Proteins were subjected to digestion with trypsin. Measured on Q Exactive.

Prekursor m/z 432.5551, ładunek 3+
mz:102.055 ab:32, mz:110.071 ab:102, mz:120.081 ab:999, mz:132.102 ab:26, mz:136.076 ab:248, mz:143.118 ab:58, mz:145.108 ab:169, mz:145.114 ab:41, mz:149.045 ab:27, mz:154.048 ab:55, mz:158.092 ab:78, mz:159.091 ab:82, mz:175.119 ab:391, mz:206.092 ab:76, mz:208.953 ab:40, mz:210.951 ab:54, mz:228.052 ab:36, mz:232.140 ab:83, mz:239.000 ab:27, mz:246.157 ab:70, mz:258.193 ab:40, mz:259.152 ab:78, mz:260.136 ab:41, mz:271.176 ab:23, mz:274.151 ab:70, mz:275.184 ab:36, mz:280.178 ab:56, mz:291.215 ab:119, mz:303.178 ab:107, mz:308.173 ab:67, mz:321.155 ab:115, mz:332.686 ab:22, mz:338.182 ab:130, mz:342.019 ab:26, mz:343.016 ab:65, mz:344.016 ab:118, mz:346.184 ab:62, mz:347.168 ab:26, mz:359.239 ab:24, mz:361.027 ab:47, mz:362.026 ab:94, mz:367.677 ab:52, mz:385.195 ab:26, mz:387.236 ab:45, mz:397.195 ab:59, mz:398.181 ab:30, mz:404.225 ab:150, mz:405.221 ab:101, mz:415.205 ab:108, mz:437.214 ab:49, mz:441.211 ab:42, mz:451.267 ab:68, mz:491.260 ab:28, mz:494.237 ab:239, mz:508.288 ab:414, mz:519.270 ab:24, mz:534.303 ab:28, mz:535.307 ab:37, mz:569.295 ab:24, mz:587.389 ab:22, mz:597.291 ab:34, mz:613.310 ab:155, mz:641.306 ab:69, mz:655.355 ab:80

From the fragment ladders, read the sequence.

The 3+ precursor at m/z 432.5551 corresponds to a neutral mass of 1294.643 Da.

y ladder (C-terminus first), start = water + proton (19.018):
y1 175.119: +156.101 = R
y2 338.182: +163.063 = Y
y3 451.267: +113.085 = L/I
y4 508.288: +57.021 = G
y5 655.355: +147.067 = F
MH+ exceeds the last y ion by 640.30, corresponding to a stretch of undetermined residues

b ladder, starting at 1.007 for a proton, read from the N-terminus:
b1 308.173: +307.166 = Y with the terminal +144.10
b2 437.214: +129.041 = E
b3 494.237: +57.023 = G
b4 641.306: +147.069 = F

The matching peptide is (+144.10)-YEGFFGLYR; 1294.647 Da is its calculated mass. These steps cannot tell L from I.

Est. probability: 0.99
Explained peaks: imm. F 120.081 | y(4) 508.288 | y(1) 175.119 | imm. Y 136.076 | b(3) 494.237 | intact tag 145.108 | a(4) 613.310 | y(2) 338.182 | y(2)-NH3 321.155 | y(5) 655.355 | y(1)-NH3 158.092 | b(4) 641.306 | y(3) 451.267 | b(1) 308.173 | a(1) 280.178 | b(2) 437.214 | imm. E 102.055 | y(4)-NH3 491.260